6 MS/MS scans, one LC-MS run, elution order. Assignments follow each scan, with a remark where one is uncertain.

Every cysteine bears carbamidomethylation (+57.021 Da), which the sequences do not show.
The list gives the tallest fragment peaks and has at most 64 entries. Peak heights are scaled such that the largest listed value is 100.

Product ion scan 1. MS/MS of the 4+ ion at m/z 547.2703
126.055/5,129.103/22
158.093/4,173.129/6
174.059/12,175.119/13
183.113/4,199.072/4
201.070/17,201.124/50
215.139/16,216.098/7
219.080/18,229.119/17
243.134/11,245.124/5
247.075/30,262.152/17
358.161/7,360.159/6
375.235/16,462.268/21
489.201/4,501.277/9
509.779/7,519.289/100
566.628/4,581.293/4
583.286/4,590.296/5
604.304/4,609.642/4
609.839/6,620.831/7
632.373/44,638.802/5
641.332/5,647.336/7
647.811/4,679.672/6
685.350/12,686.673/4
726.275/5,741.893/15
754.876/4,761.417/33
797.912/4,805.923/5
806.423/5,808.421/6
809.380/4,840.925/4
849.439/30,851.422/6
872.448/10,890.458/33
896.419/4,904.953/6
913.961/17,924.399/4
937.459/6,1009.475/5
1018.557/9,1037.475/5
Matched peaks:
* 175.119 = y1 +R
* 262.152 = y2 +S
* 375.235 = y3 +L
* 462.268 = y4 +S
* 519.289 = y5 +G
* 632.373 = y6 +L
* 761.417 = y7 +E
* 890.458 = y8 +E
* 1018.557 = y9 +K
* 509.779 = y9^2
* 609.839 = y11^2 +SL
* 685.350 = y12^2 +E[Cation:Na]
* 741.893 = y13^2 +I
* 805.923 = y14^2 +Q
* 849.439 = y15^2 +S
* 566.628 = y15^3
* 913.961 = y16^2 +E
* 609.642 = y16^3
* 647.336 = y17^3 +L
* 247.075 = b2 +MD
* 360.159 = b3 +L
* 489.201 = b4 +E
* 158.093 = y1-17
* 245.124 = y2-17
* 501.277 = y5-18
* 872.448 = y8-18
* 840.925 = y15-17^2
* 904.953 = y16-18^2
* 219.080 = a2
* 173.129 = internal-SL-28
* 183.113 = internal-SL-18
* 201.124 = internal-SL
* 215.139 = internal-LE-28
* 216.098 = internal-SQ
* 229.119 = internal-DL
* 243.134 = internal-LE
* 358.161 = internal-DLE
* 806.423 = y14^2 M+1
Call: MDLESQIESLKEELGSLSR plus a sodium ion in place of a proton (+21.982 Da), site not determined
Confidence in the match: 0.90
Not ruled out: none found
Species: Homo sapiens

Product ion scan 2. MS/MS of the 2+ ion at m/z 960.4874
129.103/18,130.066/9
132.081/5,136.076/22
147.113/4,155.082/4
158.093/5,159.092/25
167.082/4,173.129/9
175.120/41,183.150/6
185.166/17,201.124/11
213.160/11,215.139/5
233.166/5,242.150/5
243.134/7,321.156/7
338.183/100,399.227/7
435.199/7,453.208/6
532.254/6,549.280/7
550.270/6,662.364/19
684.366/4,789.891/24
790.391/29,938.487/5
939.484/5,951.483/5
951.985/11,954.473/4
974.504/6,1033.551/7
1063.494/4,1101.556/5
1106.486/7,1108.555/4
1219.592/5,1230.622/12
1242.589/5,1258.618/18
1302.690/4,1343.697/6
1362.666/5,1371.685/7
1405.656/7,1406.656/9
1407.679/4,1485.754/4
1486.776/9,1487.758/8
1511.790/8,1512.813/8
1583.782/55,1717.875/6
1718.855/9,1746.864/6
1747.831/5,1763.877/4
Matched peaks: no ion series assigned
Call: none found

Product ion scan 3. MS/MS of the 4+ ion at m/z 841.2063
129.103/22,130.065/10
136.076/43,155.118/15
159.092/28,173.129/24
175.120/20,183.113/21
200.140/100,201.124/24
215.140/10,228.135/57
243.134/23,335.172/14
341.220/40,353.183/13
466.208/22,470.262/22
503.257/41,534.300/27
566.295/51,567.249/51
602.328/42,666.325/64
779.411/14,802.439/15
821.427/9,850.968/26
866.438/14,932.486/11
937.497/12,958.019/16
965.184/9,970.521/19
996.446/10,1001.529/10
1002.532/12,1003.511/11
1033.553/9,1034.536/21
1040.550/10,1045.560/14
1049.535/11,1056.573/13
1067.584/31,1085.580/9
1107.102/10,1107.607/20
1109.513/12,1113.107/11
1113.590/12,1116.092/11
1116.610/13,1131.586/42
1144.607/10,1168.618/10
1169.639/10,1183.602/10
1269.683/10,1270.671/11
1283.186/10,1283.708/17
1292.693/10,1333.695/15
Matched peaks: no ion series assigned
Call: none found

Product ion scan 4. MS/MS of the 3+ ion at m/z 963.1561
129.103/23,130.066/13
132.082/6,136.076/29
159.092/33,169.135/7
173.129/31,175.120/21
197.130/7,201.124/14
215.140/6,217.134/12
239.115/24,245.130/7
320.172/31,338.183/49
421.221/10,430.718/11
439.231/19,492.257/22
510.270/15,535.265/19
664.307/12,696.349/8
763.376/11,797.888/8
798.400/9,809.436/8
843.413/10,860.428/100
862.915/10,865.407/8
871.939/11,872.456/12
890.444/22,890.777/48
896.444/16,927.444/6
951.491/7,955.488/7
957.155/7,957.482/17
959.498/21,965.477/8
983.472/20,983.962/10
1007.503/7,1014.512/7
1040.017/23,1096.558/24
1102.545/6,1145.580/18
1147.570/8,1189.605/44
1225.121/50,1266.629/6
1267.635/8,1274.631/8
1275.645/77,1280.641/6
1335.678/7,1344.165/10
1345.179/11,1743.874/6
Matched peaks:
* 175.120 = y1 +R
* 535.265 = y4 +SSW
* 664.307 = y5 +E
* 763.376 = y6 +V
* 860.428 = y7 +P
* 430.718 = y7^2
* 959.498 = y8 +V
* 1145.580 = y9 +W
* 1274.631 = y10 +E
* 983.472 = y16^2
* 1040.017 = y17^2 +I
* 1096.558 = y18^2 +L
* 1189.605 = y19^2 +W
* 1225.121 = y20^2 +A
* 1275.645 = y21^2 +T
* 1344.165 = y22^2 +H
* 896.444 = y22^3
* 201.124 = b2 +SI
* 338.183 = b3 +H
* 439.231 = b4 +T
* 510.270 = b5 +A
* 696.349 = b6 +W
* 809.436 = b7 +L
* 871.939 = b15^2
* 1014.512 = b17^2 +WV
* 1266.629 = y21-18^2
* 320.172 = b3-18
* 421.221 = b4-18
* 492.257 = b5-18
* 173.129 = a2
* 957.155 = precursor-18^3
* 957.482 = precursor-17^3
* 169.135 = internal-VP-28
* 197.130 = internal-VP
* 239.115 = internal-HT
* 159.092 = immonium W
Call: SIHTAWLILEELGQEWVPVESSWR plus a sodium ion in place of a proton (+21.982 Da), site not determined
Confidence in the match: 0.90
Not ruled out: none found
Species: Homo sapiens

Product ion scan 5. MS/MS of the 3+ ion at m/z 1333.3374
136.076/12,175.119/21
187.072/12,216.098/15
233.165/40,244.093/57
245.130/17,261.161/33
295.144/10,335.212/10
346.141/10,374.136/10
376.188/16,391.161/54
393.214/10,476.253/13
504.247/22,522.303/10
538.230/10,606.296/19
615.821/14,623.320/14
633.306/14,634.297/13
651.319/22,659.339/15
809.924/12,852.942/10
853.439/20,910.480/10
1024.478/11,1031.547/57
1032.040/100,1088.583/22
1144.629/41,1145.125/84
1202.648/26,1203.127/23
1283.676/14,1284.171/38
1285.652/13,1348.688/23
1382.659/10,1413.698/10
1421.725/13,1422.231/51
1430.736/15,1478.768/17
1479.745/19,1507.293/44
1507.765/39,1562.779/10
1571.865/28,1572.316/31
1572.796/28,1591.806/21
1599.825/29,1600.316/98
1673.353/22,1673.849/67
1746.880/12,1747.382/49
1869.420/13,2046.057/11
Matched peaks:
* 175.119 = y1 +R
* 522.303 = y4 +SLF
* 615.821 = y9^2
* 659.339 = y10^2 +S
* 1430.736 = y11 +I
* 809.924 = y13^2 +ST
* 853.439 = y14^2 +S
* 1032.040 = y17^2 +PFL
* 1088.583 = y18^2 +L
* 1145.125 = y19^2 +L
* 1202.648 = y20^2 +D
* 1284.171 = y21^2 +Y
* 1348.688 = y22^2 +E
* 1422.231 = y23^2 +F
* 1478.768 = y24^2 +L
* 1507.293 = y25^2 +G
* 1600.316 = y27^2 +GE
* 1747.382 = y29^2 +FF
* 261.161 = b2 +LF
* 376.188 = b3 +D
* 504.247 = b4 +Q
* 651.319 = b5 +F
* 1673.849 = b28^2
* 2046.057 = y17-17
* 1562.779 = y26-18^2
* 1591.806 = y27-17^2
* 633.306 = b5-18
* 634.297 = b5-17
* 233.165 = a2
* 476.253 = a4
* 623.320 = a5
* 187.072 = internal-GE
* 216.098 = internal-DQ-28
* 244.093 = internal-DQ
* 245.130 = internal-PF
* 295.144 = internal-FF
* 391.161 = internal-FDQ
* 538.230 = internal-FDQF
* 136.076 = immonium Y
Call: LFDQFFGEGLFEYDLLPFLSSTISPYYRQ[Deamidated]SLFR with an M+1 precursor
Confidence in the match: 0.90
Not ruled out: none found
Species: Homo sapiens

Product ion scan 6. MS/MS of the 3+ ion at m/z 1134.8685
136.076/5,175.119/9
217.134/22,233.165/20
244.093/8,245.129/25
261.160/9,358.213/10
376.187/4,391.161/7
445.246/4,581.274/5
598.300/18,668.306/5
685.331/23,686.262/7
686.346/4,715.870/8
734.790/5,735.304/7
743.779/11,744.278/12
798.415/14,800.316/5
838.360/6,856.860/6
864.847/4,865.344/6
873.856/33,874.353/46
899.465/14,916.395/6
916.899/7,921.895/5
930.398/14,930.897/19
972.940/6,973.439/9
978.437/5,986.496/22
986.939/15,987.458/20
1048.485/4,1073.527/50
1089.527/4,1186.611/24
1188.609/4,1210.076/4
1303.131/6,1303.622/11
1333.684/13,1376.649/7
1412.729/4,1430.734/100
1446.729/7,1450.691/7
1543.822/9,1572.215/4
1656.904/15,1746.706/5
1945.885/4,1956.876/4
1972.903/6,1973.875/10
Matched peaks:
* 175.119 = y1 +R
* 598.300 = y4 +PYY
* 685.331 = y5 +S
* 798.415 = y6 +I
* 899.465 = y7 +T
* 986.496 = y8 +S
* 1073.527 = y9 +S
* 1186.611 = y10 +L
* 1333.684 = y11 +F
* 1430.734 = y12 +P
* 715.870 = y12^2
* 1543.822 = y13 +L
* 1656.904 = y14 +L
* 1210.076 = y20^2
* 1376.649 = y23^2 +FGE
* 261.160 = b2 +LF
* 376.187 = b3 +D
* 1746.706 = b14
* 581.274 = y4-17
* 668.306 = y5-17
* 1412.729 = y12-18
* 233.165 = a2
* 217.134 = internal-PF-28
* 244.093 = internal-DQ
* 245.129 = internal-PF
* 358.213 = internal-LPF
* 391.161 = internal-FDQ
* 445.246 = internal-PFLS
* 136.076 = immonium Y
Call: LFDQFFGEGLFEYDLLPFLSSTISPYYR with a calcium ion in place of two protons (+37.947 Da); the site is not settled
Confidence in the match: 0.90
Not ruled out: none found
Species: Homo sapiens

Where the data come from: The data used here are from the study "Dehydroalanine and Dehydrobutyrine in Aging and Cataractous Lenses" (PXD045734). Sample origin: Homo sapiens. The study quantifies dehydroalanine and dehydrobutyrine modifications on human lens proteins as a function of donor age and age-related nuclear cataract. Lenses from donors of different age groups, with or without cataract, were dissected into regions and fractionated by solubility before label-free proteomics. Sample details: material: lens fiber cells; extract: urea-soluble fraction. Digestion: trypsin. MS instrument: Q Exactive | fragmentation: HCD.